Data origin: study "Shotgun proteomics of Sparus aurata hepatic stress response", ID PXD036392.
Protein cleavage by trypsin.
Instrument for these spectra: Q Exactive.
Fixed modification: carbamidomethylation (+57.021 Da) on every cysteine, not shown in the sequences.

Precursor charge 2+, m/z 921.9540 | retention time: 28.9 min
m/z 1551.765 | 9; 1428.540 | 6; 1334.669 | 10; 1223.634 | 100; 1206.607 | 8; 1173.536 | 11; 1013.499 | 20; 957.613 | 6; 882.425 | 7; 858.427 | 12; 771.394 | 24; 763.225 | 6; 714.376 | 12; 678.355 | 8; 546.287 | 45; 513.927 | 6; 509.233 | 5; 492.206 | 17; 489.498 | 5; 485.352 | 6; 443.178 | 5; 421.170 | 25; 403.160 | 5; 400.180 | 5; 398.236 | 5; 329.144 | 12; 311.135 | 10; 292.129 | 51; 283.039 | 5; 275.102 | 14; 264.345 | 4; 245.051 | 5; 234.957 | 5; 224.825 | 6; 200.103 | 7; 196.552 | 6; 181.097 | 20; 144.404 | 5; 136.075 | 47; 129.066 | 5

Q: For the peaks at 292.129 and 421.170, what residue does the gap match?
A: A difference of 129.041 is observed; it matches glutamate (E), residue mass 129.043.

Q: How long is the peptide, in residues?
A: 17 residues.

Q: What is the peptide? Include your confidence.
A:
- YQEAQPINQGPAPSSQK | almost certain, 99%

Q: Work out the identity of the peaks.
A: y5 (546.287), y7 (714.376), y8 (771.394), y10 (1013.499), y12 (1223.634), y15 (1551.765), b2 (292.129), b3 (421.170), b4 (492.206), y9-17 (882.425), y12-17 (1206.607), y13-17 (1334.669), b2-17 (275.102), b3-18 (403.160), internal AQ (200.103), internal QEA-18 (311.135), internal QEA (329.144), internal PSSQ (400.180), Imm-Y (136.075)

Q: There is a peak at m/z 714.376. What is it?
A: m/z 714.376 is assigned as y7, that is, the last 7 residues (PAPSSQK), charge 1+.

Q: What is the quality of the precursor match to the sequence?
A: We calculate m/z 921.9527, so the error is +1.4 ppm.